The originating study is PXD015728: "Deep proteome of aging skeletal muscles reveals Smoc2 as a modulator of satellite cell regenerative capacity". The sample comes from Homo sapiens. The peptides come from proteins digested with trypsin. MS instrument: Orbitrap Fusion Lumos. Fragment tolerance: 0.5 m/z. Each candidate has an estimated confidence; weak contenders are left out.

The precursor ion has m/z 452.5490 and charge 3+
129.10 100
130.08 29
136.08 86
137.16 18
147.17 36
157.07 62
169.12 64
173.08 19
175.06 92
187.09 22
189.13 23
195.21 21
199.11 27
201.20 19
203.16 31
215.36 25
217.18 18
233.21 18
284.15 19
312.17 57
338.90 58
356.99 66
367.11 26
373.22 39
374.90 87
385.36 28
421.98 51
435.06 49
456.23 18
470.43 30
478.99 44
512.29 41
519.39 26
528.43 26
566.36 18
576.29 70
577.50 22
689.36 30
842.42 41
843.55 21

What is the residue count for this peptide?
12 residues.

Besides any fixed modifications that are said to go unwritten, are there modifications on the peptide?
No, nothing to report.

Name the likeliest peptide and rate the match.
SDPVDPDKEPEK
Conf.: very strong, 99%

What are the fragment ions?
129.10 y1-H2O+ | 147.17 y1+ | 175.06 a2+ | 187.09 y3++ | 203.16 b2+ | 373.22 y3+ | 385.36 y10+++ | 421.98 y7++ | 842.42 y7+ | 843.55 y7+ 13C

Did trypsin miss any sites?
missed=1; after K8.

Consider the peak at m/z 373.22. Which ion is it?
The ion at m/z 373.22 is y3+, corresponding to the last 3 residues (PEK), charge 1+.

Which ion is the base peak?
Peak at m/z 129.10, assigned y1-H2O+: the last residue (K), charge 1+ after loss of water.